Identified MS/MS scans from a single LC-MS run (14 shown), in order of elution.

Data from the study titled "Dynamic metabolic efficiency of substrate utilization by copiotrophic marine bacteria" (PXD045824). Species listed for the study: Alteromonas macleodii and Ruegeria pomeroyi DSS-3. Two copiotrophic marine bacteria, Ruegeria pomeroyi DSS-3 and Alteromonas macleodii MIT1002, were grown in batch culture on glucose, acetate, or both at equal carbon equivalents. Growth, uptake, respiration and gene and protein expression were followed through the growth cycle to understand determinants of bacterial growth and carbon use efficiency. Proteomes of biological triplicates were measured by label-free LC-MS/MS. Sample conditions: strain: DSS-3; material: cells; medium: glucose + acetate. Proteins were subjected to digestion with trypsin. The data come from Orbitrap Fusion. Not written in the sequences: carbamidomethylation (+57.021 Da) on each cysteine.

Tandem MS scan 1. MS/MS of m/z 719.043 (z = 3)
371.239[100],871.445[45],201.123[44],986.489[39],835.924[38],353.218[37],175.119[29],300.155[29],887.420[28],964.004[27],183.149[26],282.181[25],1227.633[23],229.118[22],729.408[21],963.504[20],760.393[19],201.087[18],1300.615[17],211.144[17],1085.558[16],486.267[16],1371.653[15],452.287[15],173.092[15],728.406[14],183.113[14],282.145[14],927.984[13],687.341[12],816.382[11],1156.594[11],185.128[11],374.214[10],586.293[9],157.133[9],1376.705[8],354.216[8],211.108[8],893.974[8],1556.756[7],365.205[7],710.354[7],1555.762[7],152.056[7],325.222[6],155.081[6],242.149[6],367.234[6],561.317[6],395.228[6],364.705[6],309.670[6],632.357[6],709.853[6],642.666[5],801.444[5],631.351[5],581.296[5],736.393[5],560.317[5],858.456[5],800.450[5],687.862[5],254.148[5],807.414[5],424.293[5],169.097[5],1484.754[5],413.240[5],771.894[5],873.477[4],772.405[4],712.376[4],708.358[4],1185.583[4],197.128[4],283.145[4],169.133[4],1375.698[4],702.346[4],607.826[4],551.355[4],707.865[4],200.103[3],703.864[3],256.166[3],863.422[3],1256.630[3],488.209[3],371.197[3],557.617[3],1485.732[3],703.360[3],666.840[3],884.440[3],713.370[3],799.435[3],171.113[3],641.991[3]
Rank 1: EVALAGAQAEKLDRTDDPVR as its M+1 isotope
P(correct): 0.99
Assigned peaks:
y1 +R	175.119
y3 +PV	371.239
y4 +D	486.267
y6 +TD	702.346
y10^2	607.826
y12^2 +AE	707.865
y13^2 +Q	771.894
y14^2 +A	807.414
y15^2 +G	835.924
y16^2 +A	871.445
y17^2 +L	927.984
y18^2 +A	963.504
b2 +EV	229.118
b3 +A	300.155
b4 +L	413.240
y3-17	354.216
b2-18	211.108
b3-18	282.145
b4-18	395.228
a2	201.123
int. AGA	200.103
int. LAG	242.149
int. ALA	256.166
int. DRTD	488.209
y18^2 13C	964.004

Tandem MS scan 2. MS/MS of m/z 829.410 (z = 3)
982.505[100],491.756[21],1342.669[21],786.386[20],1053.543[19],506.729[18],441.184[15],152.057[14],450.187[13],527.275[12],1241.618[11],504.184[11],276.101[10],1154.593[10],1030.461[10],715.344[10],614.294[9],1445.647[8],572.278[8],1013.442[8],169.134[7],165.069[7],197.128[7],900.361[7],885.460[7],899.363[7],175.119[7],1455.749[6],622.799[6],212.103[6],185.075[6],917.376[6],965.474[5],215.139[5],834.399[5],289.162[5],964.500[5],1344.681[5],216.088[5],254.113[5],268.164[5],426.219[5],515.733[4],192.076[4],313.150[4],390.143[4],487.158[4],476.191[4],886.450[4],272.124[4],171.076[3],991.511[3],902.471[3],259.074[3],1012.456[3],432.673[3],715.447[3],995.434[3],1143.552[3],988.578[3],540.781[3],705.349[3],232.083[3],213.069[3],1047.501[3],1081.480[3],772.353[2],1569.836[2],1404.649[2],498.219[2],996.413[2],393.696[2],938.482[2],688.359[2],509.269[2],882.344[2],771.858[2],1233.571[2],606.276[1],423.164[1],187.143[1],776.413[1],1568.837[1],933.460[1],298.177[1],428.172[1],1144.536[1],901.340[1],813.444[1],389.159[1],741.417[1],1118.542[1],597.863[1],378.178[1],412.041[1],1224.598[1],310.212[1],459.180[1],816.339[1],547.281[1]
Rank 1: M(+15.99)QNNPNTTLITSTAPVATSTHGGR as its M+1 isotope
P(correct): 0.99
Assigned peaks:
y1 +R	175.119
y3 +GG	289.162
y4 +H	426.219
y5 +T	527.275
y6 +S	614.294
y7 +T	715.344
y8 +A	786.386
y8^2	393.696
y9 +V	885.460
y10 +P	982.505
y10^2	491.756
y11 +A	1053.543
y12 +T	1154.593
y13 +S	1241.618
y14 +T	1342.669
y15 +I	1455.749
y16 +L	1568.837
y20^2	991.511
b2 +M(+15.99)Q	276.101
b3 +N	390.143
b4 +N	504.184
b7 +PNT	816.339
b8 +T	917.376
b9 +L	1030.461
b10 +I	1143.552
y10-18	964.500
y10-17	965.474
y13-17	1224.598
y16-17^2	776.413
b2-64	212.103
b2-17	259.074
b4-17	487.158
b8-18	899.363
b8-17	900.361
b9-18	1012.456
b9-17	1013.442
b22-18^2	1118.542
a4	476.191
int. PV-28	169.134
int. TL-28	187.143
int. PV	197.128
int. TL	215.139
int. APV	268.164
int. PNT	313.150
y16 13C	1569.836

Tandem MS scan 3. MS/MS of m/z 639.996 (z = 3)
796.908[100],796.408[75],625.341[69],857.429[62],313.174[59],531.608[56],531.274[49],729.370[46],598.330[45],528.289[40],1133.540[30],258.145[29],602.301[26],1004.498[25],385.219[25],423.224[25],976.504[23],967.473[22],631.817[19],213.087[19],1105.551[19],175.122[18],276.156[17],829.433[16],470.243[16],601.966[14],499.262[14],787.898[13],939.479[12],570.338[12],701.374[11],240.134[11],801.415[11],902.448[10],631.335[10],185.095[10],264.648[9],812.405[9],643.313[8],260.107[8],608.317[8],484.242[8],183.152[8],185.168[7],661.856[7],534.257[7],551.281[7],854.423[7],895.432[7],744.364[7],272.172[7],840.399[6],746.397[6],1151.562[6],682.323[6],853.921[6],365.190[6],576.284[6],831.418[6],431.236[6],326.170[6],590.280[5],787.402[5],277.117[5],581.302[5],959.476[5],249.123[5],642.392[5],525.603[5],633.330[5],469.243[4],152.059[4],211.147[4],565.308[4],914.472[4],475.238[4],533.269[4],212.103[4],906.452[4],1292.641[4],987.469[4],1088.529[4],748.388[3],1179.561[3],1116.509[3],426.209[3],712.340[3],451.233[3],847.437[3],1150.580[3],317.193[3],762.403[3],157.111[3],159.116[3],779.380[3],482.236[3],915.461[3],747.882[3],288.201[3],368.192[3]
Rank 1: IPDPGDRFLGSHPPNAAR as its M+1 isotope
P(correct): 0.99
Assigned peaks:
y3 +AAR	317.193
y4 +N	431.236
y5 +P	528.289
y5^2	264.648
y6 +P	625.341
y6^2	313.174
y7 +H	762.403
y9 +GS	906.452
y12^2 +RFL	661.856
y14^2 +GD	747.882
y15^2 +P	796.408
y15^3	531.274
y16^2 +D	853.921
y17^2 +P	902.448
y17^3	601.966
b3 +IPD	326.170
b4 +P	423.224
b12	1292.641
y6-17	608.317
y8-18	831.418
y15-18^2	787.402
y15-17^2	787.898
int. LGS-18	240.134
int. LGS	258.145
int. PGDR	426.209
int. PPNAA	451.233
y15^3 13C	531.608
y17^3 13C	602.301
y14^2 13C	748.388
y15^2 13C	796.908
y16^2 13C	854.423

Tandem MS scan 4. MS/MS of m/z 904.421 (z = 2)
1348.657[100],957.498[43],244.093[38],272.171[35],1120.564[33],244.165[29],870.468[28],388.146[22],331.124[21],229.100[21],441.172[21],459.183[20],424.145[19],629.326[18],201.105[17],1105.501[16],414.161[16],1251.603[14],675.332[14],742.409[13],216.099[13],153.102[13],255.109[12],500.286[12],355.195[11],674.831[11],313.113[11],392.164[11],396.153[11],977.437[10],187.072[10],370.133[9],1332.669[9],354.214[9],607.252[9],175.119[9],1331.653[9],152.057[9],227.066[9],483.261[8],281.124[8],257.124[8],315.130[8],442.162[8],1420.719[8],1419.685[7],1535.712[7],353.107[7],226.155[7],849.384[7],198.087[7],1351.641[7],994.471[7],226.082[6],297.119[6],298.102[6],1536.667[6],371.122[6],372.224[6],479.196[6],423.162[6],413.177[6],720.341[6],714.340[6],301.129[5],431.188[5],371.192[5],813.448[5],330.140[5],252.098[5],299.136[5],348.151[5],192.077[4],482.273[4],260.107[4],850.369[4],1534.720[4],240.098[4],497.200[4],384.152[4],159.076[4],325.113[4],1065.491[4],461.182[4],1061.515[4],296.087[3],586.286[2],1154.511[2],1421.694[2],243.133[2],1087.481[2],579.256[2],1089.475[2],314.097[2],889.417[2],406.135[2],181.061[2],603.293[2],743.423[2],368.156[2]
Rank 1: GSQDAPMYSGALEQQPK as its M+1 isotope
P(correct): 0.99
Assigned peaks:
y2 +PK	244.165
y3 +Q	372.224
y4 +Q	500.286
y5 +E	629.326
y6 +L	742.409
y7 +A	813.448
y8 +G	870.468
y9 +S	957.498
y10 +Y	1120.564
y11 +M	1251.603
y12 +P	1348.657
y12^2	674.831
y13 +A	1419.685
y14 +D	1534.720
b4	388.146
b5 +A	459.183
y2-18	226.155
y3-18	354.214
y3-17	355.195
y4-18	482.273
b3-18	255.109
b4-18	370.133
b4-17	371.122
b5-18	441.172
a5	431.188
int. DA-28	159.076
int. DA	187.072
int. SQ-18	198.087
int. PM-28	201.105
int. SQ	216.099
int. PM	229.100
int. LE	243.133
int. QD	244.093
int. QQ	257.124
int. SQD-18	313.113
int. QDA	315.130
int. SQD	331.124
int. LEQ	371.192
int. PMY	392.164
int. PMYS	479.196
int. PMYSGA	607.252
y12^2 13C	675.332
y14 13C	1535.712

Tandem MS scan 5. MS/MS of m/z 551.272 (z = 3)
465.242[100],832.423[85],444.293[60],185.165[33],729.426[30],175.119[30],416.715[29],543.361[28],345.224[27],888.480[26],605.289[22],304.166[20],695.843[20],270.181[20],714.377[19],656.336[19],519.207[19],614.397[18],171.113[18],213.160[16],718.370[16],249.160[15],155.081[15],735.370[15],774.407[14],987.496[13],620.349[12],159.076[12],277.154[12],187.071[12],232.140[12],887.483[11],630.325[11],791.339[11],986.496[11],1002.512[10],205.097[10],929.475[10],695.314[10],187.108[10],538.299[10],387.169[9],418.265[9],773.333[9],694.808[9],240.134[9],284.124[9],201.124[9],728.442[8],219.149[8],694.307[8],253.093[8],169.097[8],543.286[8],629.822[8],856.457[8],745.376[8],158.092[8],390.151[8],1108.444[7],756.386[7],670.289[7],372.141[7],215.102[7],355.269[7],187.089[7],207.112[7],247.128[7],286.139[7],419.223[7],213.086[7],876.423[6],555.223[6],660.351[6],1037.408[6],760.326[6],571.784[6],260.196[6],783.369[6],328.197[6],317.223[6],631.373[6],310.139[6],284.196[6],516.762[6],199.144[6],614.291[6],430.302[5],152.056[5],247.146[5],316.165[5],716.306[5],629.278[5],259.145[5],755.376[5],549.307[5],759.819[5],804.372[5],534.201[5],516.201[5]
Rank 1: DHHGSLSGMDAVVIGR as its M+1 isotope
P(correct): 0.99
Assigned peaks:
y1 +R	175.119
y2 +G	232.140
y3 +I	345.224
y4 +V	444.293
y5 +V	543.361
y6 +A	614.397
y7 +D	729.426
b2 +DH	253.093
b3 +H	390.151
b5 +GS	534.201
b8 +LSG	791.339
b10 +MD	1037.408
b10^2	519.207
b11 +A	1108.444
y1-17	158.092
y3-17	328.197
y10-17	987.496
b3-18	372.141
b6-18	629.278
b7-18	716.306
b8-18	773.333
b8-18^2	387.169
int. AVV	270.181
int. DAV	286.139

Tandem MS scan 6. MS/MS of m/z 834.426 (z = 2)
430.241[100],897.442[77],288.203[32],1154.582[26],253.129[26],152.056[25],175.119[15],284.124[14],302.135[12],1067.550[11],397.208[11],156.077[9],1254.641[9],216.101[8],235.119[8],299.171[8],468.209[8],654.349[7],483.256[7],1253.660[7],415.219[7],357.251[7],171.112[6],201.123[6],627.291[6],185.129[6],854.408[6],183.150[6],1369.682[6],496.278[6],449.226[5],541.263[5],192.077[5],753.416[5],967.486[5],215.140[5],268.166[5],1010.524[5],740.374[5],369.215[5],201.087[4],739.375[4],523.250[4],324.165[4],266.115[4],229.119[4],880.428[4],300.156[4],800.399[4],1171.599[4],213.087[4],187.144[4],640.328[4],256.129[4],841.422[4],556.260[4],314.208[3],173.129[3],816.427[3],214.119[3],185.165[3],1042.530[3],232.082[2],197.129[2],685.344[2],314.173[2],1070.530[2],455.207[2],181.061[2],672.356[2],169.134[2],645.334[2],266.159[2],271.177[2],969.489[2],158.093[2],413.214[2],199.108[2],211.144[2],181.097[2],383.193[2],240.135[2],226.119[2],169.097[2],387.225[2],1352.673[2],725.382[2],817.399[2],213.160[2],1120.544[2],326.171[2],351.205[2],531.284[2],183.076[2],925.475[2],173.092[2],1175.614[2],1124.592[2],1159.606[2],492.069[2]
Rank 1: EATLVSGLPPTGDPGTR
P(correct): 0.90
Assigned peaks:
y1 +R	175.119
y4 +PGT	430.241
y8	800.399
y9 +P	897.442
y9^2	449.226
y10 +L	1010.524
y11 +G	1067.550
y12 +S	1154.582
y13 +V	1253.660
b2 +EA	201.087
b3 +T	302.135
b4 +L	415.219
y1-17	158.093
y4-17	413.214
y9-17	880.428
y15-18^2	725.382
b2-18	183.076
b3-18	284.124
b4-18	397.208
b5-18	496.278
b7-18	640.328
b8-18	753.416
a2	173.092
a4	387.225
int. GL	171.112
int. PT-18	181.097
int. LP-28	183.150
int. LV-28	185.165
int. TL-28	187.144
int. TL-18	197.129
int. PT	199.108
int. LP	211.144
int. DP	213.087
int. LV	213.160
int. TL	215.140
int. PTG	256.129
int. GLP	268.166
int. TLV	314.208
int. PPTGD	468.209

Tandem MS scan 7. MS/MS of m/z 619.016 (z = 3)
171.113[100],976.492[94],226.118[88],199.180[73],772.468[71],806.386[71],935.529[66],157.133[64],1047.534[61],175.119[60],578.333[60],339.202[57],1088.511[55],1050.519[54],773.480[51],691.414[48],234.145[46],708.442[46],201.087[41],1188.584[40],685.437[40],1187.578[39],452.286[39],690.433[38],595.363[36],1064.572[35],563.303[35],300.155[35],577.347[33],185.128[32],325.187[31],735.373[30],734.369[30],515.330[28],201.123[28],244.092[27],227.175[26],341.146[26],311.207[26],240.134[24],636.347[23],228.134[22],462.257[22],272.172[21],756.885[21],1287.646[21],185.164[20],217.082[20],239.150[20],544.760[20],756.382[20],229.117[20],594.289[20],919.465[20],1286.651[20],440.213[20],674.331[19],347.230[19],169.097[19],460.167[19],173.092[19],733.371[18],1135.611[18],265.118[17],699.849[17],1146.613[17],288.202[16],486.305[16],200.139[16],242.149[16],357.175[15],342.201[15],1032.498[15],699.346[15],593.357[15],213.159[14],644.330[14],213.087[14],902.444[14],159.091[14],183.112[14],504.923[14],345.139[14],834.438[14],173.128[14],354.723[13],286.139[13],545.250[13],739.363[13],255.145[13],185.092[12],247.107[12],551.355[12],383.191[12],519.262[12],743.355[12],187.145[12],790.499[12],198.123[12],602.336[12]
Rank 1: QKPAGLIVAGLDQTDISK as its M+1 isotope
P(correct): 0.99
Assigned peaks:
y2 +SK	234.145
y3 +I	347.230
y4 +D	462.257
y5 +T	563.303
y7 +DQ	806.386
y8 +L	919.465
y9 +G	976.492
y10 +A	1047.534
y11 +V	1146.613
b6	595.363
b7 +I	708.442
b7^2	354.723
y6-17	674.331
y8-17	902.444
b2-18	239.150
b2-17	240.134
b3-17^2	169.097
b6-18	577.347
b6-17	578.333
b7-18	690.433
b7-17	691.414
int. PAG	226.118
int. VAG	228.134
int. AGL	242.149
int. GLD	286.139
int. PAGL	339.202
int. DQT	345.139
int. LDQ	357.175
int. PAGLI	452.286
int. DQTD	460.167
int. PAGLIV	551.355

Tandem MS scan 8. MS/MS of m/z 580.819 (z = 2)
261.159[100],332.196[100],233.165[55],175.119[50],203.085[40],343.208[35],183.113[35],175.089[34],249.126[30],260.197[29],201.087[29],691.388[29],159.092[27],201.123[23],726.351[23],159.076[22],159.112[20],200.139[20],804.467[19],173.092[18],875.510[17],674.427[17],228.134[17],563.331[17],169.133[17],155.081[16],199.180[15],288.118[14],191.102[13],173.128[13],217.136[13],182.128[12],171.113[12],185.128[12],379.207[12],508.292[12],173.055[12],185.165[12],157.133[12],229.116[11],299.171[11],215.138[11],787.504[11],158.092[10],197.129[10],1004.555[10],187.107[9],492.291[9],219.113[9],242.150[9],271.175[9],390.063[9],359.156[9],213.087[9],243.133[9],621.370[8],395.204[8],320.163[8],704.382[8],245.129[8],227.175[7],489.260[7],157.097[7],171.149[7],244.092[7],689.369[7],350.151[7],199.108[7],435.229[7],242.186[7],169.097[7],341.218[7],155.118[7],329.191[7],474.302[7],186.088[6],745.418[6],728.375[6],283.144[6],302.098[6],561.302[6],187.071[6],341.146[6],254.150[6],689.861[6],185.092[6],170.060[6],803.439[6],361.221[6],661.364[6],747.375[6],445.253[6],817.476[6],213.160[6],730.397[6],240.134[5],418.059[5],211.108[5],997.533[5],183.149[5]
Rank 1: GDEALSLLVSR as its M+1 isotope
P(correct): 0.85
Assigned peaks:
y1 +R	175.119
y3 +VS	361.221
y4 +L	474.302
y7 +LSL	787.504
b2 +GD	173.055
b3 +E	302.098
y1-17	158.092
y3-18	343.208

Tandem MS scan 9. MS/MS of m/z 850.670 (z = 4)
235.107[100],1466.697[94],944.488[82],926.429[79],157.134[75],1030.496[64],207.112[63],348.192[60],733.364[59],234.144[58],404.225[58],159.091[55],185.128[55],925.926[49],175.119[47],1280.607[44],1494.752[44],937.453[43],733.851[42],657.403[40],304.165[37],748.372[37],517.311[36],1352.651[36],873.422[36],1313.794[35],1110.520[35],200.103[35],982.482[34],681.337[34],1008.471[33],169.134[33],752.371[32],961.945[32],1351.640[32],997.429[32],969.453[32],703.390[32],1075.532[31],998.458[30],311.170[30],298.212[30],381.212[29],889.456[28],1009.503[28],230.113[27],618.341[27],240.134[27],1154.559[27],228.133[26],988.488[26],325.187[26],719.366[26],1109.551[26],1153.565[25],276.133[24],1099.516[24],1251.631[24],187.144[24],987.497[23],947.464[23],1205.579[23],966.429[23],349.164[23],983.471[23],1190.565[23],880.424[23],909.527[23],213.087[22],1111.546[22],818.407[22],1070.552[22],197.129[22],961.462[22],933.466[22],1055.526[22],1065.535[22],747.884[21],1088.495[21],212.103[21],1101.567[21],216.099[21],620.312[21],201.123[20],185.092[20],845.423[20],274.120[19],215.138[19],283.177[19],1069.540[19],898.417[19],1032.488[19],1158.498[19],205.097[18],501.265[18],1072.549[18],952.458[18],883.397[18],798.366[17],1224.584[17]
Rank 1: GRDIIASCPVCLYAGSLVPEEILSHCPEGAK as its M+1 isotope
P(correct): 0.85
Assigned peaks:
y5	501.265
y7 +HC	798.366
y9 +LS	998.458
y10 +I	1111.546
y13 +PEE	1466.697
y13^2	733.851
y18^2	947.464
b8	873.422
b10 +PV	1069.540
y2-17	201.123
y12-18	1351.640
b7-18^2	348.192
b9-18	952.458
a8	845.423
b10 13C	1070.552
y12-18 13C	1352.651

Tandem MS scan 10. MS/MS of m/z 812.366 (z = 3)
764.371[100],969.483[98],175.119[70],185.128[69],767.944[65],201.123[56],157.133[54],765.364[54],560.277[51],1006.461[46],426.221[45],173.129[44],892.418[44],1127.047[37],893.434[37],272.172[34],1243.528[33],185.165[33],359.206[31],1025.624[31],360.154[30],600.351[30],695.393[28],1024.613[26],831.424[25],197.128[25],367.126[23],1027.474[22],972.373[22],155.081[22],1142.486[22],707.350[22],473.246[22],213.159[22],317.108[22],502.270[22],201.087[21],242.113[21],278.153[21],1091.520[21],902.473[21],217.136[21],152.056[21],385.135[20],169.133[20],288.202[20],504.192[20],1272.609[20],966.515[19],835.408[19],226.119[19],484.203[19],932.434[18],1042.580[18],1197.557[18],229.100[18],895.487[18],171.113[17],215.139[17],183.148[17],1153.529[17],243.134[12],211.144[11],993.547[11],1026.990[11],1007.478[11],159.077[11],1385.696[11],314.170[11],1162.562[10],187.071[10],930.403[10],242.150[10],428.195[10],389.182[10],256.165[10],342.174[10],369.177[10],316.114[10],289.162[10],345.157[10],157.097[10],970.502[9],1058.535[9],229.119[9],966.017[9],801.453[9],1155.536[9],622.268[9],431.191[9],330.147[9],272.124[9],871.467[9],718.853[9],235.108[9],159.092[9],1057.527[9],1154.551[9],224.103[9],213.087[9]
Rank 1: SLADDNPFDASFFNGAGFSNPSR as its M+2 isotope
P(correct): 0.98
Assigned peaks:
y1 +R	175.119
y3 +PS	359.206
y4 +N	473.246
y5 +S	560.277
y6 +F	707.350
y7 +G	764.371
y8 +A	835.408
y9 +G	892.418
y10 +N	1006.461
y11 +F	1153.529
b2 +SL	201.123
y3-17	342.174
y5-17^2	272.124
b4-18	369.177
b5-18	484.203
a2	173.129
int. PFD	360.154
int. PFDA	431.191

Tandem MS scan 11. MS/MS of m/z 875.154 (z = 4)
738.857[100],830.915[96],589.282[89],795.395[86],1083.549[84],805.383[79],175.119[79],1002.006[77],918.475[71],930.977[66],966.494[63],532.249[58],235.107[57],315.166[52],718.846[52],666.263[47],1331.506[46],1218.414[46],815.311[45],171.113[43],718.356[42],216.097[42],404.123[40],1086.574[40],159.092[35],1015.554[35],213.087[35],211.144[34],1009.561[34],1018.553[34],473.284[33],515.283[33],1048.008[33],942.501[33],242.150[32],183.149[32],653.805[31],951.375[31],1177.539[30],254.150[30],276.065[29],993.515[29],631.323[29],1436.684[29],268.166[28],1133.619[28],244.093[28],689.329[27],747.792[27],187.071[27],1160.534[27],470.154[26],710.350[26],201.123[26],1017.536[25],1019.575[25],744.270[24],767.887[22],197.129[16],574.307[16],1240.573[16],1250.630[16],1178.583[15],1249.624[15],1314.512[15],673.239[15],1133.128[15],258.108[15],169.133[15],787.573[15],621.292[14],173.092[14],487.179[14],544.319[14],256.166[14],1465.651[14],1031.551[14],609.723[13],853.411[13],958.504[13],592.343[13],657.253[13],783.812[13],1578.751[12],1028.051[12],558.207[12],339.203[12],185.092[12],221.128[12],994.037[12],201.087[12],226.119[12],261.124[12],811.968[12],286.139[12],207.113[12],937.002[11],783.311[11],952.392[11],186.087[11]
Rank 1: QGDGEADAACDQLYAALSAIGLEPLYDDRNER as its M+1 isotope
P(correct): 0.99
Assigned peaks:
y1 +R	175.119
y4 +RNE	574.307
y5 +D	689.329
y9	1177.539
y9^2	589.282
y10^2 +E	653.805
y11^2 +L	710.350
y12^2 +G	738.857
y13^2 +I	795.395
y14^2 +A	830.915
y16^2 +LS	930.977
y17^2 +A	966.494
y18^2 +A	1002.006
y19^2 +Y	1083.549
b2 +QG	186.087
b5 +DGE	487.179
b6 +A	558.207
b7 +D	673.239
b8 +A	744.270
b9 +A	815.311
b12 +CDQ	1218.414
b13 +L	1331.506
y8-17^2	532.249
y9-17	1160.534
y18-17^2	993.515
b5-17	470.154
b13-17	1314.512
int. IG	171.113
int. EA-28	173.092
int. PL-28	183.149
int. GE	187.071
int. EA	201.087
int. LS	201.123
int. YA-28	207.113
int. PL	211.144
int. DQ-28	216.097
int. YA	235.107
int. QL	242.150
int. DQ	244.093
int. AAL	256.166
int. GEA	258.108
int. CD	276.065
int. CDQ	404.123

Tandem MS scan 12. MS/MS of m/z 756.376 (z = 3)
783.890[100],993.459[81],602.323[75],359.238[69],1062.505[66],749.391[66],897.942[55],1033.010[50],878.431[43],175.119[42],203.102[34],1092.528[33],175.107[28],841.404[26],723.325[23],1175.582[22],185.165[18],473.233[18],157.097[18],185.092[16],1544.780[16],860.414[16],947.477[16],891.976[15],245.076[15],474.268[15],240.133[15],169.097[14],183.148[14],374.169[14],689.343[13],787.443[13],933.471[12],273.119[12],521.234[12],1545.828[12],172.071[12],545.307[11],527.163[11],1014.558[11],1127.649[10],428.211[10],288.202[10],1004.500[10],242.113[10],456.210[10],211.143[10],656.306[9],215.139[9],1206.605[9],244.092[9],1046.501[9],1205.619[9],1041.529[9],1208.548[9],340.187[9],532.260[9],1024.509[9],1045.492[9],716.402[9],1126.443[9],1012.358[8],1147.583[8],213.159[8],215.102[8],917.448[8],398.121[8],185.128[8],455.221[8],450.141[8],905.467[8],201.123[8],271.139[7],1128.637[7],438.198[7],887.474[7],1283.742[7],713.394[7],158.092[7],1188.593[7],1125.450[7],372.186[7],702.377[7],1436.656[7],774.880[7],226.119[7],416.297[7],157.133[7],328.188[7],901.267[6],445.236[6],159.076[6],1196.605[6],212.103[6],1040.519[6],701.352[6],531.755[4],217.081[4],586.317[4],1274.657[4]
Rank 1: TTGNVIDPLEIVDEFGADALR and a sodium ion in place of a proton (+21.982 Da), position not fixed by the fragments
P(correct): 0.90
Assigned peaks:
y1 +R	175.119
y2 +L	288.202
y3 +A	359.238
y4 +D	474.268
y5 +A	545.307
y6 +G	602.323
y7 +F	749.391
y8 +E	878.431
y9 +D	993.459
y10 +V	1092.528
y11 +I	1205.619
y14 +PLE	1544.780
y15^2 +D(+21.98)	841.404
y16^2 +I	897.942
y17^2 +V	947.477
y18^2 +N	1004.500
y19^2 +G	1033.010
b2 +TT	203.102
b4 +GN	374.169
b5 +V	473.233
b6 +I	586.317
b7 +D(+21.98)	723.325
b9 +PL	933.471
b10 +E	1062.505
b11 +I	1175.582
b12 +V	1274.657
y1-17	158.092
y8-18	860.414
y11-17	1188.593
b2-18	185.092
b3-18	242.113
b5-18	455.221
b5-17	456.210
a2	175.107
a5	445.236
a9	905.467
int. AL-28	157.133
int. TG	159.076
int. GN	172.071
int. PL-28	183.148
int. AL	185.128
int. VI-28	185.165
int. PL	211.143
int. VI	213.159
int. VD	215.102
int. DE-28	217.081
int. GAD	244.092
int. DE	245.076
int. GNV	271.139
int. TGN	273.119
int. IVD	328.188
int. PLE	340.187
int. TGNV	372.186

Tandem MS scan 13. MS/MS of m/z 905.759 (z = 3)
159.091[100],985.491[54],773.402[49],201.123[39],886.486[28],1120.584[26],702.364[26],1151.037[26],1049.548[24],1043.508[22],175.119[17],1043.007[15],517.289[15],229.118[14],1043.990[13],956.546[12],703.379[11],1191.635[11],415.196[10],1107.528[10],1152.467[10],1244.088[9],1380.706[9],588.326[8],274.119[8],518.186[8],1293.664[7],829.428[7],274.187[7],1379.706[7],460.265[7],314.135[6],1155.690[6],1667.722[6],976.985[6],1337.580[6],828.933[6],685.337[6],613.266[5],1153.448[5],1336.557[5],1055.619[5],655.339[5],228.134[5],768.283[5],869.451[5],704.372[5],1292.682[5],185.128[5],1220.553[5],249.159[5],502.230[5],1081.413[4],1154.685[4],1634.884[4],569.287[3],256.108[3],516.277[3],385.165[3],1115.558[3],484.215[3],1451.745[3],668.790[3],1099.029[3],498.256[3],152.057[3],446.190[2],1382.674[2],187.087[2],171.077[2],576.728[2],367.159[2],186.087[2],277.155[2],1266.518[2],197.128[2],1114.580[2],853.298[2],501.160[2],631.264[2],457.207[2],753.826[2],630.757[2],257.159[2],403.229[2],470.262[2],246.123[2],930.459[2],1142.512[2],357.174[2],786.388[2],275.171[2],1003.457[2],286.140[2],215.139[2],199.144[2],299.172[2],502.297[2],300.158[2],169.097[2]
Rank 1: DIWSEDPTDALASTAAYLANAGWVR with a sodium ion in place of a proton (+21.982 Da) (unlocalised)
P(correct): 0.90
Assigned peaks:
y1 +R	175.119
y2 +V	274.187
y3 +W	460.265
y4 +G	517.289
y5 +A	588.326
y6 +N	702.364
y7 +A	773.402
y8 +L	886.486
y9 +Y	1049.548
y10 +A	1120.584
y11 +A	1191.635
y12 +T	1292.682
y13 +S	1379.706
y16 +ALA	1634.884
y19^2 +PTD(+21.98)	985.491
y20^2 +D	1043.007
y21^2 +E	1107.528
y22^2 +S	1151.037
y23^2 +W	1244.088
b2 +DI	229.118
b3 +W	415.196
b4 +S	502.230
b5 +E	631.264
b9	1081.413
b10 +A	1152.467
b12 +LA	1336.557
y2-17	257.159
y6-17	685.337
y8-17	869.451
y19-17^2	976.985
y21-17^2	1099.029
y22-17^2	1142.512
b4-18	484.215
b5-18	613.266
a2	201.123
int. AL	185.128
int. AN	186.087
int. WS-28	246.123
int. YL-28	249.159
int. WS-18	256.108
int. WS	274.119
int. YL	277.155
int. LAN	299.172
int. DPT	314.135
int. WSED	518.186
imm(W)	159.091
y20^2 13C	1043.508
y13 13C	1380.706

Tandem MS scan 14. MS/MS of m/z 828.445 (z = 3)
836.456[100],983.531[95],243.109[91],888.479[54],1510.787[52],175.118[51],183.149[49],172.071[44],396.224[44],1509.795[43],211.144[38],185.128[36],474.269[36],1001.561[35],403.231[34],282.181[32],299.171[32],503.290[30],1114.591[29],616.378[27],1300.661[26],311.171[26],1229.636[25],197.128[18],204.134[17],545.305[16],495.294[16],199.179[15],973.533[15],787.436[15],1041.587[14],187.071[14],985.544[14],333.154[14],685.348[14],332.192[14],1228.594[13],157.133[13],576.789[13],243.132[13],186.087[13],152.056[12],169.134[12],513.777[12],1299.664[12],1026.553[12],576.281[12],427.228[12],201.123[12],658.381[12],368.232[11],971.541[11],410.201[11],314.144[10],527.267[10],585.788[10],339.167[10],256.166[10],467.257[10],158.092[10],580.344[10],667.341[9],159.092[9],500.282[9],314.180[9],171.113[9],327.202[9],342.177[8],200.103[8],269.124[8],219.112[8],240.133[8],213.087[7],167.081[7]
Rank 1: GNAIAINAFVPLANMFGYINTLR as its M+3 isotope
P(correct): 0.98
Assigned peaks:
y1 +R	175.118
y4 +NTL	503.290
y5 +I	616.378
y7 +GY	836.456
y8 +F	983.531
y9 +M	1114.591
y10 +N	1228.594
y11 +A	1299.664
y13 +PL	1509.795
b2 +GN	172.071
b3 +A	243.109
b5 +IA	427.228
b10	971.541
y1-17	158.092
b4-17	339.167
b5-17	410.201
int. AIA	256.166
int. PLA	282.181
int. NAI	299.171
int. NAF	333.154
int. PLAN	396.224
int. PLANM	527.267
y11 13C	1300.661
y13 13C	1510.787